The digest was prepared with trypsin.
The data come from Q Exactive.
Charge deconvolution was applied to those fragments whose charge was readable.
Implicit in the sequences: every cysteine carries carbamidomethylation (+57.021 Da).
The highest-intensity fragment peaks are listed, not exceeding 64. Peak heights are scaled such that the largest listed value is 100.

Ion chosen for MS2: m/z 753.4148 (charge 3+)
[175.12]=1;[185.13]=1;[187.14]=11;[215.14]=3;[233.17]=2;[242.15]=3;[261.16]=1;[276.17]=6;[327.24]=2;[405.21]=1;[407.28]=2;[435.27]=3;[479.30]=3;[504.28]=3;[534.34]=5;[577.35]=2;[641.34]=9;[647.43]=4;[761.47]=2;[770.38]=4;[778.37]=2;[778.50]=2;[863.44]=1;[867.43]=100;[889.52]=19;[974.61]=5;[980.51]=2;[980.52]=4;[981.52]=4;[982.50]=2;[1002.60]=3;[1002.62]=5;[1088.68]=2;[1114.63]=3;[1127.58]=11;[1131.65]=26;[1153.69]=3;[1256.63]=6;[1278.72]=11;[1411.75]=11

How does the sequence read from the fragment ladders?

The precursor's neutral mass is 2257.223 Da, given m/z 753.4148 and charge 3+.

Stepping through the y ions from the C-terminus, beginning from water plus a proton (19.018):
y1 175.12: +156.10 = R
y2 276.17: +101.05 = T
y3 405.21: +129.04 = E
y4 504.28: +99.07 = V
y5 641.34: +137.06 = H
y6 770.38: +129.04 = E
y7 867.43: +97.05 = P
y8 980.51: +113.08 = L/I
y9 1127.58: +147.07 = F
y10 1256.63: +129.05 = E
From the last y ion up to MH+: 1001.60 = a gap of unknown composition

b ladder from the N-terminus, baseline proton = 1.007:
b2 185.13: +184.12 = maybe A + L/I; order not shown
b4 435.27: +250.14 = maybe H + L/I; order not shown
b5 534.34: +99.07 = V
b6 647.43: +113.09 = L/I
b7 761.47: +114.04 = N
b8 889.52: +128.05 = Q
b9 1002.60: +113.08 = L/I
b10 1131.65: +129.05 = E
b11 1278.72: +147.07 = F

That gives [gap 184.12][gap 250.14]VLNQLEFLPEHVETR; these steps do not settle the rest. Mass does not tell L from I, so L stands for either.

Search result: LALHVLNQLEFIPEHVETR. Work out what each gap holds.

184.12 Da is LA, whose residues add up to 184.121.
250.14 Da is LH, whose residues add up to 250.143.
The whole peptide comes to 2257.222 Da, against 2257.223 measured.

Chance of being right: 99%
Fragment matches:
* 175.12 = y1
* 185.13 = b2
* 233.17 = int FI-28
* 242.15 = int QL
* 261.16 = int FI
* 276.17 = y2
* 405.21 = y3
* 407.28 = a4
* 435.27 = b4
* 504.28 = y4
* 534.34 = b5
* 641.34 = y5
* 647.43 = b6
* 761.47 = b7
* 770.38 = y6
* 867.43 = y7
* 889.52 = b8
* 974.61 = a9
* 980.51 = y8
* 1002.60 = b9
* 1114.63 = b10-17
* 1127.58 = y9
* 1131.65 = b10
* 1256.63 = y10
* 1278.72 = b11